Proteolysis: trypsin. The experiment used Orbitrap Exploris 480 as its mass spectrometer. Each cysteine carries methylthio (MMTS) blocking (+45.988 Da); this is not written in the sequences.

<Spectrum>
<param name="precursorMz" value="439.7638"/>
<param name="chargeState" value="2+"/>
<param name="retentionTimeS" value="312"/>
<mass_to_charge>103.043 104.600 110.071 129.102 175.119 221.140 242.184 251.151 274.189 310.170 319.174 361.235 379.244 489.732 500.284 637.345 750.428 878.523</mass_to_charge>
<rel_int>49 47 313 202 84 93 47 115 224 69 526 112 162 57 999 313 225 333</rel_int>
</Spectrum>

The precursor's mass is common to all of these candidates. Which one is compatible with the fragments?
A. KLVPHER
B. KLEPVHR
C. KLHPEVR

C

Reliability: near certain, 99%
Peak labels: 500.284 y4+ | 319.174 y5++ | 878.523 prec+ | 110.071 H immonium | 637.345 y5+ | 750.428 y6+ | 274.189 y2+ | 379.244 b3+ | 251.151 int. LH | 361.235 b3-H2O+ | 175.119 y1+ | 310.170 y5-H2O++ | 242.184 b2+